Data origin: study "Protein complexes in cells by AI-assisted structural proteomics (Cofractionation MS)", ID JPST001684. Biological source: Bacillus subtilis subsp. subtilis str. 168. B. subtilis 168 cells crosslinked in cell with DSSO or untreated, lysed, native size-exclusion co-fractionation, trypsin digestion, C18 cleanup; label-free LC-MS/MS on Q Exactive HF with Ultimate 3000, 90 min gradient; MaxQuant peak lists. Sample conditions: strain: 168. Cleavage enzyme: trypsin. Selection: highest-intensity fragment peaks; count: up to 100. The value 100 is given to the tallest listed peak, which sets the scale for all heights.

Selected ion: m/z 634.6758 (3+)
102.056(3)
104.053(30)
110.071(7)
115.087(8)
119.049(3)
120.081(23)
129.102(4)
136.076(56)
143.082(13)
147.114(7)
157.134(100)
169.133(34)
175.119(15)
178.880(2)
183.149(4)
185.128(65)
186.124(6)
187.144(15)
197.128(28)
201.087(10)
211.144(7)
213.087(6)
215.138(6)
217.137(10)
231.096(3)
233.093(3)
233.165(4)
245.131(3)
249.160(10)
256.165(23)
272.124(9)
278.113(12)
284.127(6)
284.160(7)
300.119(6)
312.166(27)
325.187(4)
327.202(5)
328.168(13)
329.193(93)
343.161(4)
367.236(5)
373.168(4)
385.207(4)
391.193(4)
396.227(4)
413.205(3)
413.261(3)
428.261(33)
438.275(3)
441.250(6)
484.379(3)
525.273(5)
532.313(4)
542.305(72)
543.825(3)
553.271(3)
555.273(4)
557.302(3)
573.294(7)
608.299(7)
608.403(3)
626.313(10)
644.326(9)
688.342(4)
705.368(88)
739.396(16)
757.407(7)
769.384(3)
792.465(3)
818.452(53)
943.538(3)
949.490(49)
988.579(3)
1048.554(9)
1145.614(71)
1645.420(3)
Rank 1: AIAAETSLPVMLYNVPGR
Conf.: very high, 99%
Mods: none
Chemical formula: C85H140N22O25S
Calculated mass: 1901.0081 Da
Precursor error: -1.3 ppm
Intensity explained: 84%
Bonds covered: 13 of 17
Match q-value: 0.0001
Protein: 4-hydroxy-tetrahydrodipicolinate synthase (dapA, Q04796)
Marked peaks: 157.134: a2; 329.193: y3; 705.368: y6; 542.305: y5; 1145.614: y10; 185.128: b2; 136.076: imm(Y); 818.452: y7; 949.490: y8; 169.133: internal-PV-CO; 428.261: y4; 104.053: imm(M); 197.128: internal-PV; 312.166: y3-NH3; 256.165: b3; 739.396: b8-H2O; 175.119: y1; 328.168: internal-PVM; 143.082: internal-AA; 278.113: internal-YN; 626.313: b7-H2O; 217.137: internal-ML-CO; 201.087: internal-AE; 644.326: b7; 272.124: internal-AAE; 1048.554: y9; 115.087: internal-AA-CO; 757.407: b8; 211.144: internal-LP; 441.250: internal-LPVM; 213.087: internal-ET-H2O; 327.202: b4; 525.273: y5-NH3; 688.342: y6-NH3; 385.207: internal-IAAE; 183.149: internal-LP-CO; 231.096: internal-ET; 102.056: imm(E); 245.131: internal-ML